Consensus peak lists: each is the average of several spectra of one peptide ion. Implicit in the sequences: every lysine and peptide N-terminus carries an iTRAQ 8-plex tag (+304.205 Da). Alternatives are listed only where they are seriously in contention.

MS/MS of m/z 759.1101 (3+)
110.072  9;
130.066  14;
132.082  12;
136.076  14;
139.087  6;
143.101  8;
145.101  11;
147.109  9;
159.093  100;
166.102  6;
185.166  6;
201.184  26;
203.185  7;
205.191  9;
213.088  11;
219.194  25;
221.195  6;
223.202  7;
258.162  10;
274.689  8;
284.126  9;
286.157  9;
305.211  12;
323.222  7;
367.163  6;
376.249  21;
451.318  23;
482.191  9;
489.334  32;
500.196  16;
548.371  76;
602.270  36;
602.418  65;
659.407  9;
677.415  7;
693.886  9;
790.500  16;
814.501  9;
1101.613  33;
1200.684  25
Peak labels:
451.32 → y1 +K
548.37 → y2 +P
274.69 → y2²⁺
677.42 → y3 +E
790.50 → y4 +I
376.25 → b1 +A
489.33 → b2 +L
602.42 → b3 +L
814.50 → b5 +PD
1101.61 → b8 +ATD
1200.68 → b9 +V
659.41 → y3-H2O
213.09 → internal PD
258.16 → internal VW-CO
284.13 → internal PDA
286.16 → internal VW
500.20 → internal PDATD
159.09 → immonium W
305.21 → cleaved tag
Likeliest peptide: ALLPDATDVWVIEPK
Match confidence: 99%
Competing matches: none
Formula: C92[13C]14H171N23[15N]2O29 | Calculated monoisotopic mass: 2274.3085 Da | Bond coverage: 10 of 14 | Source protein: 1,4-alpha-glucan branching enzyme GlgB (glgB, P07762)

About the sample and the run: Source species: Escherichia coli. Which fragmentation method? HCD.